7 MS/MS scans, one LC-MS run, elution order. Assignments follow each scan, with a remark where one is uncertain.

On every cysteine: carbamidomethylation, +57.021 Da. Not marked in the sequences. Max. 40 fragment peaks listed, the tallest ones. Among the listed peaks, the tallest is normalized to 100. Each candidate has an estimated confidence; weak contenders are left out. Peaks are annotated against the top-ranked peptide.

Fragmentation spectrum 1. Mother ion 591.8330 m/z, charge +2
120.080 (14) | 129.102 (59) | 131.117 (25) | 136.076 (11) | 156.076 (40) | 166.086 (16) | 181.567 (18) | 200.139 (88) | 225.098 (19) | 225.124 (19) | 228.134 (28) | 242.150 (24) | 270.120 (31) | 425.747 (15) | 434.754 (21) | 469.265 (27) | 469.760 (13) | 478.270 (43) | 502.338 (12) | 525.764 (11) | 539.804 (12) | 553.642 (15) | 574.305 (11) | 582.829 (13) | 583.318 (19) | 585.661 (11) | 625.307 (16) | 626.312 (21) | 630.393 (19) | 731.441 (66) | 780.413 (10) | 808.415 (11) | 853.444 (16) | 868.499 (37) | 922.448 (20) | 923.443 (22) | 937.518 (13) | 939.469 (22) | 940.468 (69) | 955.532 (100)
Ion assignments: 502.338 y4, 630.393 y5 +Q, 731.441 y6 +T, 868.499 y7 +H, 434.754 y7 2+, 955.532 y8 +S, 478.270 y8 2+, 228.134 b2 +NI, 425.747 y7-H2O 2+, 937.518 y8-H2O, 469.265 y8-H2O 2+, 469.760 y8-NH3 2+, 200.139 a2, 582.829 p-H2O 2+, 583.318 p-NH3 2+, 225.098 int(SH)
What it could be:
  NISHTQTRLL (confidence 0.95)
Modified residues: none | Chemical formula: C50H87N17O16 | Monoisotopic mass: 1181.6517 Da | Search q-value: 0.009 | Precursor neutral mass: 1181.651 Da | Order not fixed by the main ion series: N1-I2, T7-L10

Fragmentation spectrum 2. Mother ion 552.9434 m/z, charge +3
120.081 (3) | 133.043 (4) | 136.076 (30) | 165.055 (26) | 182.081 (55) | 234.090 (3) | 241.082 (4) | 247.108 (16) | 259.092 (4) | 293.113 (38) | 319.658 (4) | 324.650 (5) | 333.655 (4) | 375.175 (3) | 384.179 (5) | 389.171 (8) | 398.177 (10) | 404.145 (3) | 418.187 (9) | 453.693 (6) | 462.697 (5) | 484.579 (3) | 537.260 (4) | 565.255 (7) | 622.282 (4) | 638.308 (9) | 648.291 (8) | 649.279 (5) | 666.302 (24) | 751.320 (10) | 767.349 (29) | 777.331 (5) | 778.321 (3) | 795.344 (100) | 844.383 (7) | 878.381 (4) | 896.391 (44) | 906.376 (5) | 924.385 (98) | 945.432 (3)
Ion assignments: none made
What it could be: unassigned
Precursor neutral mass: 1655.808 Da

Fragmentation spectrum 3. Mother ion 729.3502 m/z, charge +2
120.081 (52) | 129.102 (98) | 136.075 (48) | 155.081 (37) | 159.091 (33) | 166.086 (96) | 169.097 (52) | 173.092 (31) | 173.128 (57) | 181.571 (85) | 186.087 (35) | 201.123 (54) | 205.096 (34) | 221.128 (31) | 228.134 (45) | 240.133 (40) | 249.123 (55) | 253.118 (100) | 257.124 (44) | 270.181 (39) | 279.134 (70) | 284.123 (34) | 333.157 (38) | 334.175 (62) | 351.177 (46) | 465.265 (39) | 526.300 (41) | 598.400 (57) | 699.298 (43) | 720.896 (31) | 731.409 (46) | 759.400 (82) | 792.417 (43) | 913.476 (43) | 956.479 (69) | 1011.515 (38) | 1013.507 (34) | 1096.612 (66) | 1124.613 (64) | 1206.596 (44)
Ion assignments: 166.086 y1 +F, 253.118 y2 +S, 699.298 y6, 201.123 b2 +TV, 759.400 b7, 913.476 b9 +PG, 173.128 a2, 731.409 a7, 120.081 F immonium, 136.075 Y immonium
What it could be:
  TVSRDSLPGYESF (confidence 0.90)
Modified residues: none | Chemical formula: C64H96N16O23 | Monoisotopic mass: 1456.6834 Da | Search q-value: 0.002 | Precursor neutral mass: 1456.686 Da | Order not fixed by the main ion series: T1-V2, S3-L7, P8-G9, Y10-E11

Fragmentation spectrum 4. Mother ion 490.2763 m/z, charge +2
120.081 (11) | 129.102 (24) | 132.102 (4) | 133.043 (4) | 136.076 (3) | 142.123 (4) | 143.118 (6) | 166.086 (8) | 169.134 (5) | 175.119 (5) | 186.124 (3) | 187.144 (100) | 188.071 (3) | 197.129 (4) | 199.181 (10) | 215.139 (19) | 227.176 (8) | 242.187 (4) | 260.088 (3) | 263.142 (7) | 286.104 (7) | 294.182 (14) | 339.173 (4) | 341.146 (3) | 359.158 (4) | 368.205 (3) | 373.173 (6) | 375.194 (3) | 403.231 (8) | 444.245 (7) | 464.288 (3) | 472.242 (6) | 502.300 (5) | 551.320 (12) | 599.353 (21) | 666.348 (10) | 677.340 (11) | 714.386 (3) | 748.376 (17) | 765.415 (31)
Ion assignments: 166.086 y1 +F, 294.182 y2 +K, 464.288 y4 +GL, 551.320 y5 +S, 666.348 y6 +D, 765.415 y7 +V, 215.139 b2 +TI, 197.129 b2-H2O, 187.144 a2, 242.187 int(LK), 260.088 int(DSG), 359.158 int(VDSG), 373.173 int(DSGL), 120.081 F immonium
What it could be:
  TIVDSGLKF (confidence 0.99)
Modified residues: none | Chemical formula: C45H74N10O14 | Monoisotopic mass: 978.5386 Da | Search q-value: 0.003 | Precursor neutral mass: 978.538 Da | Order not fixed by the main ion series: T1-I2, G6-L7

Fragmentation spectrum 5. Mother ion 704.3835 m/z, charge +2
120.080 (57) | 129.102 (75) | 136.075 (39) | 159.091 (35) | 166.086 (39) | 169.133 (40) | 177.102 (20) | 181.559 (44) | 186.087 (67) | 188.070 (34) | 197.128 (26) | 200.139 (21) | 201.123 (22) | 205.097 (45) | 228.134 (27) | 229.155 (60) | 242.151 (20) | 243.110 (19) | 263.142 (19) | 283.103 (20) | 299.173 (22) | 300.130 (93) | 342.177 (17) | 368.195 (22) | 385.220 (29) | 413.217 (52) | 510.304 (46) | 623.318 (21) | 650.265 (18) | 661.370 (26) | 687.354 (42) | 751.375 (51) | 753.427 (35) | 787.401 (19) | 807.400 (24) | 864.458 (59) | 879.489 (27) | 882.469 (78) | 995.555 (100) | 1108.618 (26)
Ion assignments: 510.304 y5, 753.427 y8 +SGV, 882.469 y9 +E, 995.555 y10 +I, 186.087 b2 +AN, 300.130 b3 +N, 413.217 b4 +L, 864.458 y9-H2O, 283.103 b3-NH3, 385.220 a4, 242.151 int(GAL), 342.177 int(NNL)
What it could be:
  ANNLIESGVHGALL (confidence 0.90)
Modified residues: none | Chemical formula: C61H102N18O20 | Monoisotopic mass: 1406.7518 Da | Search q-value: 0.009 | Precursor neutral mass: 1406.752 Da | Order not fixed by the main ion series: A1-N2, S7-V9, H10-L14

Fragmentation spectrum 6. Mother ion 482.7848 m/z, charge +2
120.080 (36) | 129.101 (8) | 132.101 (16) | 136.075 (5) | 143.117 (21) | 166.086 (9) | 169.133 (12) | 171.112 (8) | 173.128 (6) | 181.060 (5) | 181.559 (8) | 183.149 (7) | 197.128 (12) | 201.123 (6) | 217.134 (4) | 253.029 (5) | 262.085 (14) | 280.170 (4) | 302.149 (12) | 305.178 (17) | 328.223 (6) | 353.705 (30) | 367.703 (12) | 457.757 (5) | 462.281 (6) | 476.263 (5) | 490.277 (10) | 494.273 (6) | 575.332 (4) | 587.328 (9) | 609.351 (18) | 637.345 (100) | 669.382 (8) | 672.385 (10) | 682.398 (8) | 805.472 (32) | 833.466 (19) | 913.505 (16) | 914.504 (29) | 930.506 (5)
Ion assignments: 132.101 y1 +L, 328.223 y3 +PV, 490.277 b4, 637.345 b5 +F, 367.703 b6 2+ +P, 833.466 b7 +V, 462.281 a4, 609.351 a5, 805.472 a7, 120.080 F immonium, 136.075 Y immonium
What it could be:
  YRGIFPVL (confidence 0.75)
Precursor neutral mass: 963.555 Da

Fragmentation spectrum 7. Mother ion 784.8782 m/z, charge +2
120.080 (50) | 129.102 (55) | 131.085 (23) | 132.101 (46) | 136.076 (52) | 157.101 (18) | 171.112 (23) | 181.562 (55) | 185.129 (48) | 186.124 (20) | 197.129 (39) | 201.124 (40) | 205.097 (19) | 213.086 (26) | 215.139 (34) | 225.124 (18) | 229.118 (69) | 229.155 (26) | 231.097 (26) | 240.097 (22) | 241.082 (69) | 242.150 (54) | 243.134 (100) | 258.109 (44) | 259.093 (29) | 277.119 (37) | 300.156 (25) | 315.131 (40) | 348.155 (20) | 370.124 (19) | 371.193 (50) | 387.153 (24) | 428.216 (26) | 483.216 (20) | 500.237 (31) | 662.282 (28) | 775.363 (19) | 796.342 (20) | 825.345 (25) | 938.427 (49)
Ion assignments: 132.101 y1 +L, 229.118 b2 +ID, 300.156 b3 +A, 428.216 b4 +Q, 775.363 b7 +FEA, 938.427 b8 +Y, 243.134 y2-H2O, 500.237 y4-H2O, 201.124 a2, 315.131 int(DAQ), 348.155 int(FEA), 371.193 int(LQE), 387.153 int(QEE), 120.080 F immonium, 136.076 Y immonium
What it could be:
  IDAQFEAYLQEEL (confidence 0.95)
Modified residues: none | Chemical formula: C71H105N15O25 | Monoisotopic mass: 1567.7406 Da | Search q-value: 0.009 | Precursor neutral mass: 1567.742 Da | Order not fixed by the main ion series: I1-D2, F5-A7, L9-E12

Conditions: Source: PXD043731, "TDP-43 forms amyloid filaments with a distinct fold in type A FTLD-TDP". The sample was sourced from Homo sapiens. The peptides result from digestion with chymotrypsin. The measurements used Orbitrap Eclipse as the mass spectrometer and HCD for fragmentation.